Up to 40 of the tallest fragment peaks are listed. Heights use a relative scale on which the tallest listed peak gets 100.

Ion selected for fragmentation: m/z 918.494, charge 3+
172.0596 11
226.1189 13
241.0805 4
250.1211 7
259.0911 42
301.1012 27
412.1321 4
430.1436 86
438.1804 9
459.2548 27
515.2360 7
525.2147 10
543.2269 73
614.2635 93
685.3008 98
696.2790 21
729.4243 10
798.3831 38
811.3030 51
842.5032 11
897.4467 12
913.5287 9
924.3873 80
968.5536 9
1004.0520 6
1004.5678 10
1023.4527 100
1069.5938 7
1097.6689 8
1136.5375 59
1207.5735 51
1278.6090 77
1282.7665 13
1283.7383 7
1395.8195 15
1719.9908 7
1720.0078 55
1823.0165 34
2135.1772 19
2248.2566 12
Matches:
#1 MSASQLEALCPQVINAALALAAKPQSK | probable, 90%
Modified residues: none
Theoretical neutral mass: 2752.4616 Da
Share of listed intensity explained: 14%
Backbone bonds with an ion: 8 of 26
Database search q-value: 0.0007
Source protein: Catenin alpha-1 (CTNNA1, P35221)
Taxon: Homo sapiens
Order taken from the database: M1-A8, P11-V13, I14-A16, A17-A19, A21-K23, P24-K27
Peak annotations:
172.0596 11 ?
226.1189 13 ?
241.0805 4 ?
250.1211 7 ?
259.0911 42 ?
301.1012 27 ?
412.1321 4 ?
430.1436 86 ?
438.1804 9 ?
459.2548 27 y4
515.2360 7 ?
525.2147 10 ?
543.2269 73 ?
614.2635 93 ?
685.3008 98 ?
696.2790 21 ?
729.4243 10 y7
798.3831 38 ?
811.3030 51 ?
842.5032 11 y8
897.4467 12 ?
913.5287 9 ?
924.3873 80 ?
968.5536 9 y19(2+)
1004.0520 6 ?
1004.5678 10 ?
1023.4527 100 ?
1069.5938 7 ?
1097.6689 8 y11
1136.5375 59 ?
1207.5735 51 ?
1278.6090 77 ?
1282.7665 13 ?
1283.7383 7 ?
1395.8195 15 y14
1719.9908 7 ?
1720.0078 55 y17
1823.0165 34 y18
2135.1772 19 ?
2248.2566 12 ?

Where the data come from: Sample species: Homo sapiens. The sample: strain: LS174T; material: colon epithelial cell line. Enzyme: trypsin. The experiment used Q Exactive as its mass spectrometer. Multiply charged fragments may be listed at their singly charged m/z, since the data were charge-deconvoluted.